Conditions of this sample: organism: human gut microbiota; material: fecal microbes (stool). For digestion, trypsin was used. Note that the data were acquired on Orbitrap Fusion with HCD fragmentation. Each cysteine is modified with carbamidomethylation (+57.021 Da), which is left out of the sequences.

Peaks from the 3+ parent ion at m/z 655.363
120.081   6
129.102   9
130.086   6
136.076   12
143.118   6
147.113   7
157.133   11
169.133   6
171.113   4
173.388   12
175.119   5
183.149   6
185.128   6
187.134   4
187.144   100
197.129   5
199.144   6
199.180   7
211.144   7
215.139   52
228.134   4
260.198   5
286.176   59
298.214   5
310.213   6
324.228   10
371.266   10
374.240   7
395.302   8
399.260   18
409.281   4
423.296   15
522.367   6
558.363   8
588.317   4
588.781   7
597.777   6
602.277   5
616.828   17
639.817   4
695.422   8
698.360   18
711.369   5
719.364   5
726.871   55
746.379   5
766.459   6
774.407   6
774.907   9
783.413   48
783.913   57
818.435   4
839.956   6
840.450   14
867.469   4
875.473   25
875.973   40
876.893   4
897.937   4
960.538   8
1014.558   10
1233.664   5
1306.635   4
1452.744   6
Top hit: TIAIIGYGSQGHAHALNLK
Probability correct: 0.99
Close rivals: none close
Mods: none
Calculated monoisotopic mass: 1963.0639 Da
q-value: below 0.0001
Residues the ladder does not order: T1-I2, S9-Q10, G11-H12, A15-L16
Assigned peaks: y1-H2O at 129.10 | y1-NH3 at 130.09 | immonium Y at 136.08 | internal-IG-CO at 143.12 | y1 at 147.11 | internal-IA-CO at 157.13 | internal-IG at 171.11 | internal-IA at 185.13 | a2 at 187.14 | b2-H2O at 197.13 | b2 at 215.14 | internal-LN at 228.13 | y2 at 260.20 | b3 at 286.18 | internal-IAI at 298.21 | a4 at 371.27 | y3 at 374.24 | b4 at 399.26 | y5 at 558.36 | y11++ at 588.32 | y12++ at 616.83 | y6 at 695.42 | y13++ at 698.36 | y14++ at 726.87 | y7 at 766.46 | y15-H2O++ at 774.41 | y15-NH3++ at 774.91 | y15++ at 783.41 | y15++ isotope at 783.91 | y16++ at 839.96 | y17++ at 875.47 | y17++ isotope at 875.97 | y9 at 960.54 | y14 at 1452.74